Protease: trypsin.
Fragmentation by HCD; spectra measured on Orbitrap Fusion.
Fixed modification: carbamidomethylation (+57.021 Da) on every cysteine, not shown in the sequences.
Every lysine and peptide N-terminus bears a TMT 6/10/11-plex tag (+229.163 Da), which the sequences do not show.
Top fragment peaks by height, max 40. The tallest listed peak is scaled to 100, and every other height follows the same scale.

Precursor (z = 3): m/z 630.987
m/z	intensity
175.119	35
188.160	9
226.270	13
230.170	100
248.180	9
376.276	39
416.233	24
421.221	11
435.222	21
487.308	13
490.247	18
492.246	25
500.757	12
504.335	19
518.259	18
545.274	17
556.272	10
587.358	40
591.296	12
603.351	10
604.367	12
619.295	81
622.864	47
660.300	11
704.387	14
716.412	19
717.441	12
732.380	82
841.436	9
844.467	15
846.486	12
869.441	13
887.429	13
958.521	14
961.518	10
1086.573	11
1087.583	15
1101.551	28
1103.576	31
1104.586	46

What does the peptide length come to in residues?
Length: 11 residues.

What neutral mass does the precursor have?
Take the m/z, subtract 1.00728, multiply what remains by 3, and you get 1889.939 Da.

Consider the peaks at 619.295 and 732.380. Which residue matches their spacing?
Observed 113.085, residue mass 113.084, matched to leucine or isoleucine (L/I).

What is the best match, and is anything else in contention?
{"MEELHNQEM[Oxidation]QK": 0.99}

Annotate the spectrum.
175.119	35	?
188.160	9	?
226.270	13	?
230.170	100	whole tag
248.180	9	?
376.276	39	y1
416.233	24	?
421.221	11	?
435.222	21	b5++
487.308	13	y2-NH3
490.247	18	b2
492.246	25	b6++
500.757	12	?
504.335	19	y2
518.259	18	?
545.274	17	?
556.272	10	b7++
587.358	40	?
591.296	12	a3
603.351	10	?
604.367	12	?
619.295	81	b3
622.864	47	?
660.300	11	?
704.387	14	a4
716.412	19	y4-CH4SO
717.441	12	?
732.380	82	b4
841.436	9	?
844.467	15	y5-CH4SO
846.486	12	?
869.441	13	b5
887.429	13	?
958.521	14	y6-CH4SO
961.518	10	?
1086.573	11	?
1087.583	15	?
1101.551	28	?
1103.576	31	?
1104.586	46	?

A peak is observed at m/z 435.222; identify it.
The peak at m/z 435.222 belongs to b5++, i.e. the first 5 residues (MEELH), charge 2+.